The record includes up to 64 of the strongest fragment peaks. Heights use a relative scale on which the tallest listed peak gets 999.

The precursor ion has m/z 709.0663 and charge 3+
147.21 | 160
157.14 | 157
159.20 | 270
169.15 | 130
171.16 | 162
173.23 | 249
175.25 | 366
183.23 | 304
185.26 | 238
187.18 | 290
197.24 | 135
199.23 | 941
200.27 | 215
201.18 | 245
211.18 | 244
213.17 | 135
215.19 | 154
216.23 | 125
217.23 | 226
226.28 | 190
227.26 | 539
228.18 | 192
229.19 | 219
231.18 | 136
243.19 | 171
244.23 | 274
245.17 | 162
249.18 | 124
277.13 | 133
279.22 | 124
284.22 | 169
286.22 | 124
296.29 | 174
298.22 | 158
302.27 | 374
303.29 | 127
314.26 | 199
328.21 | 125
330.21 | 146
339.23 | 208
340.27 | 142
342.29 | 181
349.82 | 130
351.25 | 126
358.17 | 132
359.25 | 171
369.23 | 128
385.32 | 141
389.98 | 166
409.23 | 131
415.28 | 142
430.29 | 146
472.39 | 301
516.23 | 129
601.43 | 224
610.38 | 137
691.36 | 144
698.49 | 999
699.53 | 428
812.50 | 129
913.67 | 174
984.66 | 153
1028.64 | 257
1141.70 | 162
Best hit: LLSLTDKNVLDTNPELAIR
Conf.: very high
Modified residues: none
Chemical formula: C93H161N25O31
Precursor error: -0.9 ppm
Bond coverage: 11 of 18
Protein's organism: Apis mellifera
Stretches of unproven order: L4-V9, A17-I18
Assigned peaks: y1 at 175.25; y3 at 359.25; y4 at 472.39; y5 at 601.43; y6 at 698.49; y6^2 at 349.82; y7 at 812.50; y8 at 913.67; y9 at 1028.64; y10 at 1141.70; b2 at 227.26; b3 at 314.26; b9 at 984.66; y1-H2O at 157.14; y3-NH3 at 342.29; b3-H2O at 296.29; a2 at 199.23; a3 at 286.22; y6 iso1 at 699.53

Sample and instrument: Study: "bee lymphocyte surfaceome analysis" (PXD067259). Source species: Apis mellifera. Conditions of this sample: material: hemocytes; extract: cell-surface tryptic shaving peptides. enzyme=trypsin. Spectra from Orbitrap Exploris 240, fragmentation method HCD. Fragment masses are of low resolution, good to about 0.5 m/z.